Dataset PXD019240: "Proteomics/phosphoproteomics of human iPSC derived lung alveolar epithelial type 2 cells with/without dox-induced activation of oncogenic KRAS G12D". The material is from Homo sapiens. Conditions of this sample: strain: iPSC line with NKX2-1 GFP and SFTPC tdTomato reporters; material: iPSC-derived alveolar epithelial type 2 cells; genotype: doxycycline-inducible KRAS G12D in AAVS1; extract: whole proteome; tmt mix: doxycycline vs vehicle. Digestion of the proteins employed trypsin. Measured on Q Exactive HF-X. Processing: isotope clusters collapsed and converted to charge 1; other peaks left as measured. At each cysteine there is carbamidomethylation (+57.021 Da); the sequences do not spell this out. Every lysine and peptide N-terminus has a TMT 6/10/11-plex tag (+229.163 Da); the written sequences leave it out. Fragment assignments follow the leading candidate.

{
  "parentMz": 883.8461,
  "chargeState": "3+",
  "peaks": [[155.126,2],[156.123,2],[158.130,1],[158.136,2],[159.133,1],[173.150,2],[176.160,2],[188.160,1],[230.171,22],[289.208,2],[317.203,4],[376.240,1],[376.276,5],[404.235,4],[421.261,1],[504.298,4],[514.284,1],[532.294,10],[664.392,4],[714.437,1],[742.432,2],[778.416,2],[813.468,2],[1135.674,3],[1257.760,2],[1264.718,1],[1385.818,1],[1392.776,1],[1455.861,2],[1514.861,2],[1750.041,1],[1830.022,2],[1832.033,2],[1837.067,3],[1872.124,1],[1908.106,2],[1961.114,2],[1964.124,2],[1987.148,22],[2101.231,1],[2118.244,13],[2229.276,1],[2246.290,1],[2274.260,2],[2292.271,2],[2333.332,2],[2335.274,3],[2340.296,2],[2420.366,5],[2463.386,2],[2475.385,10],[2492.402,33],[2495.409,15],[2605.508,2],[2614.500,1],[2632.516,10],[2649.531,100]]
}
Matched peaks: 376.28 = y1; 778.42 = y5; 1135.67 = y6; 1264.72 = y7; 1392.78 = y8; 1750.04 = y9; 1837.07 = y10; 1908.11 = y11; 2118.24 = y13; 2246.29 = y14; 2333.33 = y15; 317.20 = b1; 404.24 = b2; 532.29 = b3; 742.43 = b5; 813.47 = b6; 1257.76 = b8; 1385.82 = b9; 1514.86 = b10; 1872.12 = b11; 1987.15 = b12; 2274.26 = b15; 2101.23 = y13-NH3; 2229.28 = y14-NH3; 514.28 = b3-H2O; 289.21 = a1; 376.24 = a2; 504.30 = a3; 714.44 = a5; 2649.53 = prec; 230.17 = tag ion
Proposed peptides:
1) SSQPLASKQEKDGTEK (99%)
Molecular formula: C103[13C]16H201N25[15N]4O37 | Error: +0.3 ppm | Bond coverage: 12 of 15 | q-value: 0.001 | Observed mass: 2648.516 Da